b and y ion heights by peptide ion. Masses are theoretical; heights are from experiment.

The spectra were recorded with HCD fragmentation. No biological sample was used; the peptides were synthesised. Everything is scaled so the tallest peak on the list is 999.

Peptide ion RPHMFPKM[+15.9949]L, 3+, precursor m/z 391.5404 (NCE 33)
132.10 199 y1
196.11 144 b3^2
254.16 699 b2
261.63 112 b4^2
279.14 163 y2
335.17 109 b5^2
383.69 22 b6^2
391.22 999 b3
407.23 105 y3
447.74 58 b7^2
504.29 254 y4
522.26 370 b4
651.35 56 y5
669.33 394 b5
766.38 55 b6
894.48 55 b7

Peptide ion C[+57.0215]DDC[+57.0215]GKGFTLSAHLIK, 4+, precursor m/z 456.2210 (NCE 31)
147.11 417 y1
187.14 283 y3^2
255.67 207 y4^2
260.20 150 y2
276.06 216 b2
291.19 74 y5^2
334.71 249 y6^2
373.28 168 y3
391.09 245 b3
391.25 128 y7^2
397.13 18 b7^2
424.59 84 y12^3
441.77 131 y8^2
470.67 27 b8^2
477.93 121 y13^3
483.87 107 b13^3
510.34 241 y4
516.27 88 y14^3
521.19 98 b9^2
543.82 92 y10^2
551.12 22 b4
554.62 90 y15^3
581.38 267 y5
608.14 49 b5
636.38 104 y12^2
668.41 999 y6
716.39 57 y13^2
725.30 45 b13^2
781.49 242 y7
793.26 40 b7
882.54 113 y8
1041.38 20 b9

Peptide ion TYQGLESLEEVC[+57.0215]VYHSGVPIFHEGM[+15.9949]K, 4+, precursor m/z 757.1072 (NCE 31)
147.11 164 y1
265.12 524 b2
351.17 143 y3
393.18 172 b3
450.20 126 b4
480.21 381 y4
487.74 717 y8^2
563.28 120 b5
617.27 290 y5
677.83 349 y12^2
888.91 645 y15^2
938.45 563 y16^2
974.48 999 y8
1002.97 362 y17^2
1067.49 685 y18^2
1217.60 180 y11
1517.72 113 y13

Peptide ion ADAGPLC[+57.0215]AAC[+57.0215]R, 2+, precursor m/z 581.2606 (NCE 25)
175.12 95 y1
187.07 176 b2
258.11 130 b3
315.13 167 b4
335.15 125 y2
406.19 150 y3
412.18 37 b5
424.20 999 y7^2
452.71 724 y8^2
477.22 374 y4
488.23 595 y9^2
525.27 106 b6
545.74 98 y10^2
637.25 520 y5
685.30 63 b7
750.34 134 y6
756.33 21 b8
847.39 709 y7
904.41 352 y8
975.45 103 y9

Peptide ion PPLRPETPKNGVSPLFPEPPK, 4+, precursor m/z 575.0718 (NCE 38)
147.11 171 y1
171.11 94 y3^2
195.11 44 b2
244.17 263 y2
284.16 73 y5^2
341.22 999 y3
357.69 24 y6^2
458.59 30 b13^3
462.76 36 y8^2
464.30 32 b4
470.26 24 y4
490.94 135 b14^3
506.28 22 y9^2
508.80 69 b9^2
565.82 48 b10^2
567.31 261 y5
584.32 41 y11^2
594.33 57 b11^2
643.86 30 b12^2
687.38 162 b13^2
690.39 33 b6
714.38 189 y6
791.44 60 b7
792.45 76 b15^2
827.47 74 y7
924.52 98 y8
1011.55 34 y9

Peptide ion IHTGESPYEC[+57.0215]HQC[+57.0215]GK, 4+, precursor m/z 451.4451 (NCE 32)
147.11 291 y1
204.13 198 y2
251.15 772 b2
269.63 113 b5^2
313.15 85 b6^2
315.14 78 y5^2
352.20 152 b3
364.16 318 y3
393.50 763 y9^3
395.16 292 y6^2
409.22 99 b4
459.68 256 y7^2
492.22 239 y4
538.26 542 b5
541.21 999 y8^2
589.74 937 y9^2
625.29 263 b6
629.28 271 y5
633.26 77 y10^2
789.31 357 y6
800.32 58 b13^2
918.36 316 y7
1081.42 213 y8

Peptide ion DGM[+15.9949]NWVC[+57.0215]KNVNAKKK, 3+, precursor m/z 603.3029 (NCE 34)
147.11 761 y1
173.06 284 b2
275.21 533 y2
294.70 60 y5^2
320.09 482 b3
344.23 76 y6^2
401.25 41 y7^2
403.30 187 y3
434.13 188 b4
465.30 248 y8^2
474.34 214 y4
545.31 854 y9^2
561.23 48 b9^2
588.38 807 y5
594.85 999 y10^2
620.21 207 b5
687.45 270 y6
687.89 566 y11^2
719.28 66 b6
744.91 713 y12^2
801.49 354 y7
831.40 63 b14^2
929.59 139 y8
1089.62 180 y9
1121.45 48 b9
1188.69 53 y10

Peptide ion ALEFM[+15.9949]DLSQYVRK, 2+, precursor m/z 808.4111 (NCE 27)
147.11 61 y1
185.13 568 b2
303.21 357 y2
314.17 460 b3
402.28 200 y3
461.24 111 b4
504.78 20 y8^2
565.35 294 y4
578.29 115 y9^2
608.27 86 b5
651.83 955 y10^2
693.40 206 y5
716.35 999 y11^2
723.30 213 b6
735.36 68 b12^2
772.89 234 y12^2
780.44 663 y6
836.39 99 b7
893.52 468 y7
923.42 43 b8
1008.55 548 y8
1051.48 49 b9
1155.58 369 y9
1214.54 35 b10
1302.65 297 y10
1313.61 49 b11
1431.69 175 y11
1469.71 51 b12

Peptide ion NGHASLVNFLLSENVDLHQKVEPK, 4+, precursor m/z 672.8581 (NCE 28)
147.11 55 y1
187.11 14 y3^2
244.17 299 y2
309.13 20 b3
340.18 26 b7^2
373.21 45 y3
380.17 32 b4
397.20 161 b8^2
467.20 22 b5
470.74 288 b9^2
472.28 16 y4
489.79 25 y8^2
527.28 69 b10^2
545.96 37 y14^3
547.30 30 y9^2
580.28 169 b6
583.82 30 b11^2
596.84 25 y10^2
600.37 21 y5
627.34 33 b12^2
653.86 170 y11^2
679.35 182 b7
718.38 179 y12^2
728.43 42 y6
741.41 21 y19^3
761.90 850 y13^2
793.40 458 b8
818.44 999 y14^2
865.49 54 y7
874.98 265 y15^2
912.47 25 b17^2
940.46 347 b9
948.51 80 y16^2
978.57 19 y8
1005.54 52 y17^2
1053.55 113 b10
1093.60 64 y9
1522.79 18 y13